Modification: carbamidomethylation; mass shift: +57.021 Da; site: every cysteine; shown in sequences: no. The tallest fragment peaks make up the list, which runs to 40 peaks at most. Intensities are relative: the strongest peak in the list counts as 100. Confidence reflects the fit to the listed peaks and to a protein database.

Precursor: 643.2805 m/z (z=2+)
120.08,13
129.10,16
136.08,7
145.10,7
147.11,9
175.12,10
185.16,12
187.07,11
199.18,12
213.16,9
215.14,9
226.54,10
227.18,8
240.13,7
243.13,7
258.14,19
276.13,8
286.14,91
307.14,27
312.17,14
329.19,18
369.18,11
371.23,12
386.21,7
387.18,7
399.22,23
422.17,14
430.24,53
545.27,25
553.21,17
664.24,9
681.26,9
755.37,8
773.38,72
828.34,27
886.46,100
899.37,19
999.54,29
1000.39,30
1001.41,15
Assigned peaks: y1 = 147.11; y2 = 307.14; y3 = 422.17; y4 = 553.21; y5 = 681.26; y6 = 828.34; y7 = 899.37; b3 = 286.14; b4 = 387.18; y1-H2O = 129.10; y5-NH3 = 664.24; b4-H2O = 369.18; a3 = 258.14; Imm-F = 120.08
Peptide candidates: {"DGITAFQMDCK": "99%"}
Mods: only the fixed ones; Calculated mass: 1284.5479 Da; Error: -1.1 ppm; Bonds covered: 8 of 10; Source protein: Polyribonucleotide nucleotidyltransferase (pnp, H9U9Z9); Position in protein: 505-515; Residues whose order the peaks leave open: D1-I3

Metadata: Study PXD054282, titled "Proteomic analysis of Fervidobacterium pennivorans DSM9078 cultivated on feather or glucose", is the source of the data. Source species: Fervidobacterium pennivorans DSM 9078. Experimental condition: strain: DSM 9078; genome: CP003260. The proteins were cleaved with trypsin. Acquisition was done on Orbitrap Exploris 480.